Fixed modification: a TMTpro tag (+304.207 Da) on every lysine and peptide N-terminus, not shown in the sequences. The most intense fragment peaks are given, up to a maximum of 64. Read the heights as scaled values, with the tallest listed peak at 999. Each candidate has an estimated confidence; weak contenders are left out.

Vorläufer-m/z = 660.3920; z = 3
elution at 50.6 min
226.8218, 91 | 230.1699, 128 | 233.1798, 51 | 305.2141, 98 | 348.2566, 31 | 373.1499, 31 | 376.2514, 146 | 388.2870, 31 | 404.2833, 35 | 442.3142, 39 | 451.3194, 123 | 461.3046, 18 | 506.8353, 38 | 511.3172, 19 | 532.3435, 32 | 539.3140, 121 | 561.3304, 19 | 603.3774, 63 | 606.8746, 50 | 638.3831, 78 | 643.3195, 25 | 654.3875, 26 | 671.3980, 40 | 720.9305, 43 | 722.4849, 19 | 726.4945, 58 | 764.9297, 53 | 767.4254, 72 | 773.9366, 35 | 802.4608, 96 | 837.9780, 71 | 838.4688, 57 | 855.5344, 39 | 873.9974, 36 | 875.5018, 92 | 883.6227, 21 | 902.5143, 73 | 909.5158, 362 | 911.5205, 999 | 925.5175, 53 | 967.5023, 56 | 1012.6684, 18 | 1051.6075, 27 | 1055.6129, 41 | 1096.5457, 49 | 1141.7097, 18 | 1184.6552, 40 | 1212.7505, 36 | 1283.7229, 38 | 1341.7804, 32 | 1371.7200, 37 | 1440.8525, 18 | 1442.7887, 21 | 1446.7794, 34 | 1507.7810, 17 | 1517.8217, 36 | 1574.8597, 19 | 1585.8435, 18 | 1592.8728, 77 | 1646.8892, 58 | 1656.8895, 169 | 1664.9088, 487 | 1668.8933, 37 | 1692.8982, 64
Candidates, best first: {"AYVEAEEKK": 0.99}
Modified residues: only the fixed ones
Formula: C71[13C]21H150N14[15N]6O26
Error: -0.8 ppm
Share of listed intensity explained: 28%
Taxon: Bdellovibrio bacteriovorus
Measured neutral mass: 1978.154 Da
Fragment annotation:
226.8218, 91 ? | 230.1699, 128 ? | 233.1798, 51 ? | 305.2141, 98 intact tag | 348.2566, 31 a1 | 373.1499, 31 ? | 376.2514, 146 b1 | 388.2870, 31 ? | 404.2833, 35 ? | 442.3142, 39 y2²⁺ | 451.3194, 123 y1 | 461.3046, 18 ? | 506.8353, 38 y3²⁺ | 511.3172, 19 a2 | 532.3435, 32 ? | 539.3140, 121 b2 | 561.3304, 19 ? | 603.3774, 63 ? | 606.8746, 50 y5²⁺ | 638.3831, 78 b3 | 643.3195, 25 ? | 654.3875, 26 precursor-H2O³⁺ | 671.3980, 40 y6²⁺ | 720.9305, 43 y7²⁺ | 722.4849, 19 ? | 726.4945, 58 ? | 764.9297, 53 b8²⁺ | 767.4254, 72 b4 | 773.9366, 35 ? | 802.4608, 96 y8²⁺ | 837.9780, 71 ? | 838.4688, 57 b5 | 855.5344, 39 ? | 873.9974, 36 ? | 875.5018, 92 ? | 883.6227, 21 y2 | 902.5143, 73 ? | 909.5158, 362 ? | 911.5205, 999 ? | 925.5175, 53 ? | 967.5023, 56 b6 | 1012.6684, 18 y3 | 1051.6075, 27 ? | 1055.6129, 41 ? | 1096.5457, 49 b7 | 1141.7097, 18 y4 | 1184.6552, 40 ? | 1212.7505, 36 y5 | 1283.7229, 38 ? | 1341.7804, 32 y6 | 1371.7200, 37 ? | 1440.8525, 18 y7 | 1442.7887, 21 ? | 1446.7794, 34 ? | 1507.7810, 17 ? | 1517.8217, 36 ? | 1574.8597, 19 ? | 1585.8435, 18 ? | 1592.8728, 77 ? | 1646.8892, 58 ? | 1656.8895, 169 ? | 1664.9088, 487 ? | 1668.8933, 37 ? | 1692.8982, 64 ?

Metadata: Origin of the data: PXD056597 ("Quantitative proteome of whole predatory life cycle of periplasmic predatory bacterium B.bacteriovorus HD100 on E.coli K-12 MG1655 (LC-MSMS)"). The specimen is from Bdellovibrio bacteriovorus HD100. Experimental condition: strain: HD100 and K-12 MG1655; material: cell pellet; genotype: wild type; medium: Ca/HEPES buffer. Proteolysis: trypsin. Data acquired on Orbitrap Fusion Lumos.